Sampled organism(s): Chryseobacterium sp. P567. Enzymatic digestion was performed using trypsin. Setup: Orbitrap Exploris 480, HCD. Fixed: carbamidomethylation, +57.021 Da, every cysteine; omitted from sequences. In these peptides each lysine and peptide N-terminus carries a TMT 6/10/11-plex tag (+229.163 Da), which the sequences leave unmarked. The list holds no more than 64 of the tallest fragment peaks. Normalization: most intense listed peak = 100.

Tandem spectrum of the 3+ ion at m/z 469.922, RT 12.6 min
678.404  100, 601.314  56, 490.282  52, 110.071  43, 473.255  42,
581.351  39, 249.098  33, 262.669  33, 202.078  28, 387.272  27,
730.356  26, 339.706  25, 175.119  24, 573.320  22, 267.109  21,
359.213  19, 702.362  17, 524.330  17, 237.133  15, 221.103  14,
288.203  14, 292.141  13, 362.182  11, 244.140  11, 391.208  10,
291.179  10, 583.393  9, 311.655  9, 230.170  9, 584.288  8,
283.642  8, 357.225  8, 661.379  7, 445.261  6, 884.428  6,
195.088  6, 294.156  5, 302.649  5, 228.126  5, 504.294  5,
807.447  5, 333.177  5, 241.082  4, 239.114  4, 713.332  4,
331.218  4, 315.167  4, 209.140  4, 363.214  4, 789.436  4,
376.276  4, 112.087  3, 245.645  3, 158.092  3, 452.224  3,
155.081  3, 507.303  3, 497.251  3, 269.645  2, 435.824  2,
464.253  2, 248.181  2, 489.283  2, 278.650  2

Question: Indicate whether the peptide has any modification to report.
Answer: No modifications to list.

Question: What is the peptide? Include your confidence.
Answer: ENQEPGHVLR, 99%

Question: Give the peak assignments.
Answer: 678.404 y6+, 601.314 b3+, 110.071 imm. H, 473.255 b2+, 581.351 y5+, 262.669 y4++, 387.272 y3+, 730.356 b4+, 339.706 y6++, 175.119 y1+, 573.320 a3+, 359.213 b1+, 702.362 a4+, 524.330 y4+, 237.133 internal HV, 288.203 y2+, 292.141 internal PGH, 391.208 internal PGHV, 291.179 y5++, 230.170 tag ion, 584.288 b3-NH3+, 661.379 y6-NH3+, 445.261 a2+, 884.428 b6+, 195.088 internal GH, 294.156 internal GHV, 504.294 internal PGHVL, 807.447 y7+, 713.332 b4-NH3+, 331.218 a1+, 209.140 internal HV-CO, 789.436 y7-H2O+, 112.087 imm. R-NH3, 158.092 y1-NH3+, 155.081 internal PG, 507.303 y4-NH3+